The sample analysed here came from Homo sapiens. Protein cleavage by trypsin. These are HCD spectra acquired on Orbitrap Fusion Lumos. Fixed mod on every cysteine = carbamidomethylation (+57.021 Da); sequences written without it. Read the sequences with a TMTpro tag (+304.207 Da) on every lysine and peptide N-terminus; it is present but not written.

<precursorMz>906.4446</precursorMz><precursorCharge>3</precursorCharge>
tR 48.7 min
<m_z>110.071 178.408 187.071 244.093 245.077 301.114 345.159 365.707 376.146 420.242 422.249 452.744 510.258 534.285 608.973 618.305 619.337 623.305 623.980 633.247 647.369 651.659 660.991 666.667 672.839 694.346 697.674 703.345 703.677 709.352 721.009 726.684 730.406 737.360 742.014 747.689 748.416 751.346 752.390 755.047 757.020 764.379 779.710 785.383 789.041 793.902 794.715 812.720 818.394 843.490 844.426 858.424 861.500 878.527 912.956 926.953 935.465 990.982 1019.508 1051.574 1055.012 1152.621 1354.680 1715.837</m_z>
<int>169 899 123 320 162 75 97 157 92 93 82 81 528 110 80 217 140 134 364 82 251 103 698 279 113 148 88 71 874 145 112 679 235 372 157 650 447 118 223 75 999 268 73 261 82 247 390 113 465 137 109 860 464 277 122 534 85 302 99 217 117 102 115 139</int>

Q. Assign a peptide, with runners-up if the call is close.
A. QGEERDPEVELEHQQCLAVF, high

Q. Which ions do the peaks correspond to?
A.
* 110.071 = imm. H
* 345.159 = internal CLA
* 452.744 = b5++
* 510.258 = b6++
* 619.337 = b3+
* 623.305 = b8++
* 672.839 = b9++
* 737.360 = y6+
* 785.383 = b11-NH3++
* 793.902 = b11++
* 858.424 = b12++
* 926.953 = b13++
* 990.982 = b14++
* 1019.508 = b6+
* 1055.012 = b15++
* 1715.837 = b12+

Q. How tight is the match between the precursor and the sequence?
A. The error is +1.2 ppm relative to the theoretical m/z of 906.4435.

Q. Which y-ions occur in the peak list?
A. y6.

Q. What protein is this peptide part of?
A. N-alpha-acetyltransferase 35, NatC auxiliary subunit (NAA35, Q5VZE5), residues 215 to 234.